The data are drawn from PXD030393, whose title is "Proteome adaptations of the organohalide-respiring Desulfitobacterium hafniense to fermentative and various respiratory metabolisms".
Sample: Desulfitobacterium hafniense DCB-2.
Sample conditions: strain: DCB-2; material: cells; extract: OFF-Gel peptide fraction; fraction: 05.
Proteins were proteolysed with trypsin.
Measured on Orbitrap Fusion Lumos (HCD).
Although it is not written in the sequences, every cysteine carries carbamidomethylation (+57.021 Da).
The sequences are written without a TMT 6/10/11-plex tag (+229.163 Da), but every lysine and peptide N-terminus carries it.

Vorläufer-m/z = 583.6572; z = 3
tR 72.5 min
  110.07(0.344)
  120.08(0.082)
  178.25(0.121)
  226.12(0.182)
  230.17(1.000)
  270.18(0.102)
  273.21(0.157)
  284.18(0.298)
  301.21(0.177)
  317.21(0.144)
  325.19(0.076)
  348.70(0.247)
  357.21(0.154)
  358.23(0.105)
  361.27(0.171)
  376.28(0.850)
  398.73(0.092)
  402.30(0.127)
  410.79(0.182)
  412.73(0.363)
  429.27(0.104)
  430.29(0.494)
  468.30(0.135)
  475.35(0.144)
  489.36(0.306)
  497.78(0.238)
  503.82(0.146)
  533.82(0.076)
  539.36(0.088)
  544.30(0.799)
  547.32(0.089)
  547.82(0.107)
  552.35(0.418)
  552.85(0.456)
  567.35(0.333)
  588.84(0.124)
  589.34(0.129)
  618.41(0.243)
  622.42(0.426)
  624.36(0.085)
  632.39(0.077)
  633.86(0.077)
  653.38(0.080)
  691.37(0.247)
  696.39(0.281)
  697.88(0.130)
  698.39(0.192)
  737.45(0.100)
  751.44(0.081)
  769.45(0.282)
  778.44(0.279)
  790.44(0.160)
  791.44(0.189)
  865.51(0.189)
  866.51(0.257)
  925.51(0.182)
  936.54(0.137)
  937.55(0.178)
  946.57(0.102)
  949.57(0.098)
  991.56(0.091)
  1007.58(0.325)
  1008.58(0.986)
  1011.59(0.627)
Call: SIHEQFCEIK - near certain, 99%
Mods: only the fixed ones
Formula: C72[13C]8H127N17[15N]2O22S
Matched intensity: 37%
Bond coverage: 9 of 9
Taxon: Desulfitobacterium hafniense
Precursor neutral mass: 1747.950 Da
Peak identities: 230.17 = intact tag; 376.28 = y1; 430.29 = b2; 412.73 = b5++; 110.07 = imm H; 567.35 = b3; 489.36 = y2; 284.18 = b3++; 696.39 = b4; 778.44 = y4; 348.70 = b4++; 618.41 = y3; 925.51 = y5; 317.21 = b1; 402.30 = a2; 539.36 = a3; 120.08 = imm F
Further peaks fit a co-eluting peptide: AGADFVK (2+, m/z 583.36): 358.23 = b2; 429.27 = b3; 475.35 = y2; 544.30 = b4; 622.42 = y3; 691.37 = b5; 737.45 = y4; 790.44 = b6; 865.51 = y6